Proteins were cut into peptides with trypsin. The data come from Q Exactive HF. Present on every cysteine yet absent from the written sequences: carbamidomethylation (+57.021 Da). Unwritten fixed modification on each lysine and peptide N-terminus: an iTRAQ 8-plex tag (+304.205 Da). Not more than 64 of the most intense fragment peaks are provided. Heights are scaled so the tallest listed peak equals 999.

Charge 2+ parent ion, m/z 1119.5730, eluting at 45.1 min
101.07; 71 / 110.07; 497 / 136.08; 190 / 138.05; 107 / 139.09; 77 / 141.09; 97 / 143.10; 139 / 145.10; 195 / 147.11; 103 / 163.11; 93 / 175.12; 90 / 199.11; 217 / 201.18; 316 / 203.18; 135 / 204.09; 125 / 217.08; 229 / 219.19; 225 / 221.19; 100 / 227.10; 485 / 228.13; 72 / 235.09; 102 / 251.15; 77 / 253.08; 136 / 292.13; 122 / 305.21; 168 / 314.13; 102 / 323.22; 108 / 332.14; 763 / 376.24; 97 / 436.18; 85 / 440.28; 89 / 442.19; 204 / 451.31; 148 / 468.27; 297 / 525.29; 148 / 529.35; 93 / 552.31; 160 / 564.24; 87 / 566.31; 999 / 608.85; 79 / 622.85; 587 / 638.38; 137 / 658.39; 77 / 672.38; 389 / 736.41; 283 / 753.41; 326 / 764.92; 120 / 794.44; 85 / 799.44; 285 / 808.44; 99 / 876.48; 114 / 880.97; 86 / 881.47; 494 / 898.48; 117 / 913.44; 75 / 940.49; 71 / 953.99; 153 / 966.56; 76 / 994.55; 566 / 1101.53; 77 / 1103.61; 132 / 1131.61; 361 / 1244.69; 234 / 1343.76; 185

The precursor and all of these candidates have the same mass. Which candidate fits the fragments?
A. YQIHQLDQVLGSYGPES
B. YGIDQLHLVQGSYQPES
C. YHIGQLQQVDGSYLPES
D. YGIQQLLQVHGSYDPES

B
In terms of matched b and y ions, the counts are 4 for A, 17 for B, 4 for C and 6 for D.

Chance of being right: 99%
Ions assigned: immonium Q = 101.07, immonium H = 110.07, immonium Y = 136.08, internal PE-CO = 199.11, y2-H2O+ = 217.08, internal PE = 227.10, internal VQ = 228.13, y2+ = 235.09, internal LH = 251.15, internal YQ = 292.13, y3-H2O+ = 314.13, y3+ = 332.14, internal QGSY = 436.18, a1+ = 440.28, y4-H2O+ = 442.19, b1+ = 468.27, b2+ = 525.29, b8++ = 622.85, b3+ = 638.38, b9++ = 672.38, b10++ = 736.41, b4+ = 753.41, b11++ = 764.92, b12-H2O++ = 799.44, b12++ = 808.44, b13-H2O++ = 880.97, b5+ = 881.47, b14++ = 953.99, a6+ = 966.56, b6+ = 994.55, a7+ = 1103.61, b7+ = 1131.61, b8+ = 1244.69, b9+ = 1343.76